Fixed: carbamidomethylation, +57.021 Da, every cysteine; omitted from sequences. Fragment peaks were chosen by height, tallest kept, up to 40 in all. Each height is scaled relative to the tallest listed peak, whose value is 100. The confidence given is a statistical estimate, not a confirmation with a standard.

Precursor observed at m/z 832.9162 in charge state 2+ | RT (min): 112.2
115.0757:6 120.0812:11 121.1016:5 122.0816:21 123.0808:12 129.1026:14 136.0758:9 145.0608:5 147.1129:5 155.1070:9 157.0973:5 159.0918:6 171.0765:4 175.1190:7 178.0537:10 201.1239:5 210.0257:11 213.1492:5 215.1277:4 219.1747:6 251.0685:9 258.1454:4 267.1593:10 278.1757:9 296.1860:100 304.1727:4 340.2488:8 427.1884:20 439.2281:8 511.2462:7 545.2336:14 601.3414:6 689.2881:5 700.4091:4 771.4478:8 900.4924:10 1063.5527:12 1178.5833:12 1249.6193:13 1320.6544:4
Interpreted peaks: 129.1026 a2, 136.0758 Y immonium, 157.0973 b2, 175.1190 y1, 258.1454 b3, 601.3414 y6, 700.4091 y7, 771.4478 y8, 900.4924 y9, 1063.5527 y10, 1178.5833 y11, 1249.6193 y12, 1320.6544 y13
Ranking: {"GVTSAADYEAVNAALGR": "low", "GVTSAADYEAVNAAIGR": "low"}

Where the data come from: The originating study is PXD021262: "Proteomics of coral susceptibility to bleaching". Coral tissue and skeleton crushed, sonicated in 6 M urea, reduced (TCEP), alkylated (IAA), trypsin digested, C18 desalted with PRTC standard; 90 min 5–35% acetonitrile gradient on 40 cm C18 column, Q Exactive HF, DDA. Digestion enzyme: trypsin. Ions fragmented via HCD.